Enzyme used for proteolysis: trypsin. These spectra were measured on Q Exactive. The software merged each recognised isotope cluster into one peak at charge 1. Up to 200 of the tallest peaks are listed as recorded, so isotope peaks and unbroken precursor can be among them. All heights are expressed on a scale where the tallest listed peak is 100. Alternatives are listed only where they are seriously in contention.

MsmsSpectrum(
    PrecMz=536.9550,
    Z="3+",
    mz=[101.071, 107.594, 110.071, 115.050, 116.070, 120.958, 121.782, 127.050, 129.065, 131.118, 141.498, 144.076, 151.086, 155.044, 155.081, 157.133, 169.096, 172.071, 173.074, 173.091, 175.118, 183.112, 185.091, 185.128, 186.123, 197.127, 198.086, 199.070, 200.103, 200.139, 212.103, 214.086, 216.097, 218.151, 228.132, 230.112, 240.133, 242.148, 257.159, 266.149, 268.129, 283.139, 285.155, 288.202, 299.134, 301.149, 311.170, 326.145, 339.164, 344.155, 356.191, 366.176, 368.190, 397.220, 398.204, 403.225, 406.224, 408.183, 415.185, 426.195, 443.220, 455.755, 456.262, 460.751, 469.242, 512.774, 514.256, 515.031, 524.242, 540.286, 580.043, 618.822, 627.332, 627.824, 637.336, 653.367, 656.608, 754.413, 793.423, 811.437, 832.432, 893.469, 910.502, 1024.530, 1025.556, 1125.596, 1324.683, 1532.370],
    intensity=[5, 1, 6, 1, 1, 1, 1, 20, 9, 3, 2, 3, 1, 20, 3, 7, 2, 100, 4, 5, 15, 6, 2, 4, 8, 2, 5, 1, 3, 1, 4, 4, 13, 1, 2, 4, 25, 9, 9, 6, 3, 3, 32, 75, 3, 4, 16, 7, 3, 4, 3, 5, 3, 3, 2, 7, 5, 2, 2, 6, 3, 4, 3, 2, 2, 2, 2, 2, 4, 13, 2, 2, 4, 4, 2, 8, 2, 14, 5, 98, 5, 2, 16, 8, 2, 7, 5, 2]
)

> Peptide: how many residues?
The peptide has 16 residues.

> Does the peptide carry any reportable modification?
Negative.

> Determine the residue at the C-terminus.
R, arginine.

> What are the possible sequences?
{"GNLAGATNVGTLHDLR": "near certain"}

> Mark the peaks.
175.118: y_1, 288.202: y_2, 403.225: y_3, 540.286: y_4, 653.367: y_5, 754.413: y_6, 811.437: y_7, 406.224: y_7^2, 910.502: y_8, 455.755: y_8^2, 1024.530: y_9, 512.774: y_9^2, 1125.596: y_10, 627.332: y_12^2, 1324.683: y_13, 172.071: b_2, 285.155: b_3, 356.191: b_4, 793.423: y_7-H2O, 397.220: y_7-H2O^2, 893.469: y_8-NH3, 618.822: y_12-NH3^2, 155.044: b_2-NH3, 268.129: b_3-NH3, 339.164: b_4-NH3, 144.076: a_2, 257.159: a_3, 101.071: int AG-CO, 129.065: int AG, 155.081: int AT-H2O, 157.133: int LA-CO, 173.091: int AT, 185.128: int LA, 198.086: int TN-H2O, 200.103: int AGA, 200.139: int NL-CO, 212.103: int GAT-H2O, 216.097: int TN, 228.132: int NL, 230.112: int GAT, 242.148: int LAG, 301.149: int AGAT, 344.155: int GATN, 366.176: int LHD, 110.071: immonium H, 173.074: b_2 isotope

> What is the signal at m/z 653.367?
m/z 653.367, ion y_5, the last 5 residues (LHDLR), charge 1+.

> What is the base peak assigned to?
The identity of the m/z 172.071 peak is b_2: the first 2 residues (GN), charge 1+.

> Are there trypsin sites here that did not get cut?
No site was missed.